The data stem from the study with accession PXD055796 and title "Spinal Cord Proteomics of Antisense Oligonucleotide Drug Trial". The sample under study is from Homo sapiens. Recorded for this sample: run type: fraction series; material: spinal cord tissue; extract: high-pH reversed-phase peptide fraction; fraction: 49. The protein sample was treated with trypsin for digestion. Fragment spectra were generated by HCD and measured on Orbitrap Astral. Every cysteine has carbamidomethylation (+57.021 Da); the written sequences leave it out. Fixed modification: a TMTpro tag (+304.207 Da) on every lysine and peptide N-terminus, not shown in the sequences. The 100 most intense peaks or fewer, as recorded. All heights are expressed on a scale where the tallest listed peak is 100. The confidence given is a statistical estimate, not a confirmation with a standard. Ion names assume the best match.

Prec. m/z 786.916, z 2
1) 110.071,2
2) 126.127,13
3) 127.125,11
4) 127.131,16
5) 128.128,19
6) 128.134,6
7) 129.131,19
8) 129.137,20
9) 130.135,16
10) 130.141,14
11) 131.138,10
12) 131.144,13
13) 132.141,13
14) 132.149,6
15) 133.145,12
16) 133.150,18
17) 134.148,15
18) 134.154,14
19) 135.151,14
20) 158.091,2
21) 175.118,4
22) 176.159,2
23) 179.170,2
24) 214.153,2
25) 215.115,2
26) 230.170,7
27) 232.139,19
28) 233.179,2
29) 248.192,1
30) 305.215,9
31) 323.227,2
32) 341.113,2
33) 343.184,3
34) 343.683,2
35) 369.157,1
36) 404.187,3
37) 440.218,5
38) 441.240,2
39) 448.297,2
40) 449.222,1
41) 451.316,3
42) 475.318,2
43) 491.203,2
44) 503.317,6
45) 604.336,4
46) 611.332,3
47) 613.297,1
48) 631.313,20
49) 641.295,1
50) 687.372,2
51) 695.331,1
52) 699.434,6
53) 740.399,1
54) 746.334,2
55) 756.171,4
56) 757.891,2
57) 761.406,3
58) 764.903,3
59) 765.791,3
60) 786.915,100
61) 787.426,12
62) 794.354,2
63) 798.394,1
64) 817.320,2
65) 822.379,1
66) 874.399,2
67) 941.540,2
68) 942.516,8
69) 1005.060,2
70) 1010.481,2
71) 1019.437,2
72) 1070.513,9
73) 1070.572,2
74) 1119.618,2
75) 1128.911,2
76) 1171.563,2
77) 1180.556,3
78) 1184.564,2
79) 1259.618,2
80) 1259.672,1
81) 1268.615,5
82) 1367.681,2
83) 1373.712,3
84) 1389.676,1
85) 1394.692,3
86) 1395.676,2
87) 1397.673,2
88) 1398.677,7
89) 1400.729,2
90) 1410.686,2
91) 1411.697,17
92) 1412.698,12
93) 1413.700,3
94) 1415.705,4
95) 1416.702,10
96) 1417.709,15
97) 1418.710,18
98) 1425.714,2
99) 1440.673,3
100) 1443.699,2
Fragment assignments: 126.127 reporter ion; 127.125 reporter ion; 127.131 reporter ion; 128.128 reporter ion; 128.134 reporter ion; 129.131 reporter ion; 129.137 reporter ion; 130.135 reporter ion; 130.141 reporter ion; 131.138 reporter ion; 131.144 reporter ion; 132.141 reporter ion; 132.149 reporter ion; 133.145 reporter ion; 133.150 reporter ion; 134.148 reporter ion; 134.154 reporter ion; 135.151 reporter ion; 158.091 y1-NH3; 175.118 y1; 215.115 y2-NH3; 232.139 y2; 305.215 cleaved tag; 404.187 y4; 475.318 a2; 503.317 b2; 613.297 y6-H2O; 631.313 y6; 699.434 b4; 746.334 y7; 786.915 p^2; 874.399 y8; 942.516 b6; 1070.513 y10; 1171.563 y11
Top candidate: PTPVQDVQGDGR
Conf.: 0.99
Lower-ranked matches: none found
Theoretical neutral mass: 1571.8228 Da; Matched intensity: 66%; Bonds covered: 8 of 11; Source protein: Platelet-activating factor acetylhydrolase IB subunit alpha1 (PAFAH1B3, Q15102); Position in protein: 11-22; Neutral mass: 1571.817 Da; Order taken from the database: P3-V4, V7-Q8, G9-D10